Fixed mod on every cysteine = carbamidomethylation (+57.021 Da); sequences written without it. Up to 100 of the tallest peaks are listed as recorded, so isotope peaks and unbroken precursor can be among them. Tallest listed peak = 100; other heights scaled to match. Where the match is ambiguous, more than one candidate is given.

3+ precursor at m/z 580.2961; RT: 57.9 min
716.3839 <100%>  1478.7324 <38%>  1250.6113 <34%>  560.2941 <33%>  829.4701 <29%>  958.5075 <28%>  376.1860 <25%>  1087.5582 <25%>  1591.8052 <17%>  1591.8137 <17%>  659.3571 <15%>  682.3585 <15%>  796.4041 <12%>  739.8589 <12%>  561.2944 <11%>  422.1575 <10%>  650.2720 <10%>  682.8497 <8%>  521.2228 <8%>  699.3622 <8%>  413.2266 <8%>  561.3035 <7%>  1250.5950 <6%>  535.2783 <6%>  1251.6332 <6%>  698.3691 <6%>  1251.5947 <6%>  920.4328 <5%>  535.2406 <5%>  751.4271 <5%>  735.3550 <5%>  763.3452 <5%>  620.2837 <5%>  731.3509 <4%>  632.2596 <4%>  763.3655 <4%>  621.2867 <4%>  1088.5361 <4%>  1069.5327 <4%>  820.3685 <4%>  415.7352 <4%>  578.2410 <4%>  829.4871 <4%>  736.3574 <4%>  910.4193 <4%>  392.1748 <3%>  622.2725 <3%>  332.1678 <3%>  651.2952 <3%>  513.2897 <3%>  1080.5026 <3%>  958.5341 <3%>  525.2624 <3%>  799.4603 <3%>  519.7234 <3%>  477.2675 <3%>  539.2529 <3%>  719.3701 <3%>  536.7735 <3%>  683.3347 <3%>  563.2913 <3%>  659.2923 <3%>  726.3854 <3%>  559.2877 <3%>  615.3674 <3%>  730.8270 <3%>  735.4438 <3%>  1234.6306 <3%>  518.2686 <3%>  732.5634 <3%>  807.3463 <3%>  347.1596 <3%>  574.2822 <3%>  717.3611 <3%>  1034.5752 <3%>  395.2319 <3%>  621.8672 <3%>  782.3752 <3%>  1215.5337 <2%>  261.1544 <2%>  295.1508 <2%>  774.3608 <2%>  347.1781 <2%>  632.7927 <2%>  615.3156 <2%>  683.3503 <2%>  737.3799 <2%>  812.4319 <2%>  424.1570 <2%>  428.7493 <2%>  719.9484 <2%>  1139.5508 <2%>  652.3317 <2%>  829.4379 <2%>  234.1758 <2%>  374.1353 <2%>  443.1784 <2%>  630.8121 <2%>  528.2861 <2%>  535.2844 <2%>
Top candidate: FLDLYEEIGVFTHR (confidence 0.99)
Molecular formula: C82H119N19O23
Monoisotopic mass: 1737.8726 Da
Mass error: -3.5 ppm
Matched intensity: 65%
Bonds covered: 11 of 13
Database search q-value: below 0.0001
Observed mass: 1737.866 Da
Stretches of unproven order: T12-R14
Fragment ions: 716.3839 is y6, 1478.7324 is y12, 1250.6113 is y10, 560.2941 is y4, 829.4701 is y7, 958.5075 is y8, 376.1860 is b3, 1087.5582 is y9, 1591.8137 is y13, 659.3571 is y5, 682.3585 is y11(2+), 796.4041 is y13(2+), 739.8589 is y12(2+), 561.2944 is y4+i, 422.1575 is internal YEE, 521.2228 is internal DLYE, 699.3622 is y6-17, 413.2266 is y3, 535.2783 is y9-18(2+), 698.3691 is y6-18, 535.2406 is internal LYEE, 731.3509 is y12-17(2+), 763.3655 is b6-18, 1069.5327 is y9-18, 910.4193 is b7, 295.1508 is y2-17, 812.4319 is y7-17, 652.3317 is b5

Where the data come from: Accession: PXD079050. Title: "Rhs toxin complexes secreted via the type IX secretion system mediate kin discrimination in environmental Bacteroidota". Source species: Chryseobacterium nematophagum. Experimental condition: material: culture supernatant (secreted proteins); time: overnight culture; extract: TCA precipitation. The proteins underwent trypsin digestion. Spectrometer: timsTOF HT.